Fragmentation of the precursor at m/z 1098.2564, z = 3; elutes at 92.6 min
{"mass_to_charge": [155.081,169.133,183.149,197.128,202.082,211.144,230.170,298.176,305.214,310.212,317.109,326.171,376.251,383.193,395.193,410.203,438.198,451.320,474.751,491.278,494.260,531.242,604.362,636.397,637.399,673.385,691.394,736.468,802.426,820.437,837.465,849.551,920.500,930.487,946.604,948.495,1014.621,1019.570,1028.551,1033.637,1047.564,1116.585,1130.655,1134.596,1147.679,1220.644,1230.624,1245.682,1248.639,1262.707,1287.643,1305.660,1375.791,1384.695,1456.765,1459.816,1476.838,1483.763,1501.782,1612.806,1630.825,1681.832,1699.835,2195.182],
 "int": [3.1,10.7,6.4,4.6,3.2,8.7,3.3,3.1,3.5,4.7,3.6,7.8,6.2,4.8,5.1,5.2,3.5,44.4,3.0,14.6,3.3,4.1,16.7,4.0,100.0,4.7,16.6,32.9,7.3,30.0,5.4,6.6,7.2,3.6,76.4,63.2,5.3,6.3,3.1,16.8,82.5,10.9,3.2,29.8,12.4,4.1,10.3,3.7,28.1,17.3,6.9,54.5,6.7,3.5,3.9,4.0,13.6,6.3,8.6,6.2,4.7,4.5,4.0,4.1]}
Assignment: [TMTpro]-ADLSEQVSNGPVESVTLDNSPLVWK[TMTpro] - 99%
PTMs: a TMTpro tag on the N-terminus and a TMTpro tag on K25
Chemical formula: C133[13C]14H236N32[15N]4O48
Calculated monoisotopic mass: 3291.7484 Da
Bond coverage: 22 of 24
Precursor neutral mass: 3291.747 Da
Order not shown by the fragments: P11-V12, S14-V15
Fragment ions: 155.081 -> GP internal | 169.133 -> PV-CO internal | 183.149 -> PL-CO internal | 197.128 -> PV internal | 202.082 -> SN internal | 211.144 -> PL internal | 298.176 -> SPL internal | 305.214 -> cleaved tag | 310.212 -> PLV internal | 317.109 -> DNS internal | 326.171 -> PVE internal | 376.251 -> b1 | 383.193 -> GPVE internal | 451.320 -> y1 | 491.278 -> b2 | 604.362 -> b3 | 637.399 -> y2 | 673.385 -> b4-H2O | 691.394 -> b4 | 736.468 -> y3 | 802.426 -> b5-H2O | 820.437 -> b5 | 849.551 -> y4 | 920.500 -> a6 | 930.487 -> b6-H2O | 946.604 -> y5 | 948.495 -> b6 | 1019.570 -> a7 | 1033.637 -> y6 | 1047.564 -> b7 | 1116.585 -> b8-H2O | 1130.655 -> y7-NH3 | 1134.596 -> b8 | 1147.679 -> y7 | 1220.644 -> a9 | 1230.624 -> b9-H2O | 1245.682 -> y8-NH3 | 1248.639 -> b9 | 1262.707 -> y8 | 1287.643 -> b10-H2O | 1305.660 -> b10 | 1375.791 -> y9 | 1384.695 -> b11-H2O | 1459.816 -> y10-NH3 | 1476.838 -> y10 | 1483.763 -> b12-H2O | 1501.782 -> b12 | 1612.806 -> b13-H2O | 1630.825 -> b13 | 1699.835 -> b14-H2O

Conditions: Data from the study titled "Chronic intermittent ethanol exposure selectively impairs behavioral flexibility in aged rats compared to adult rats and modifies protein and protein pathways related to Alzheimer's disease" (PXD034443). Sample species: Rattus norvegicus. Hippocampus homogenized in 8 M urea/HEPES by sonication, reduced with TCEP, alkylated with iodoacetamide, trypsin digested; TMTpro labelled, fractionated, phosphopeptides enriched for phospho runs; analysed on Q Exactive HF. Recorded for this sample: material: hippocampus; time: aged (70 weeks old at start); tmt mix: ethanol gavage and water gavage rats; fraction: 23. Proteins were cut into peptides with trypsin. Run on Q Exactive HF.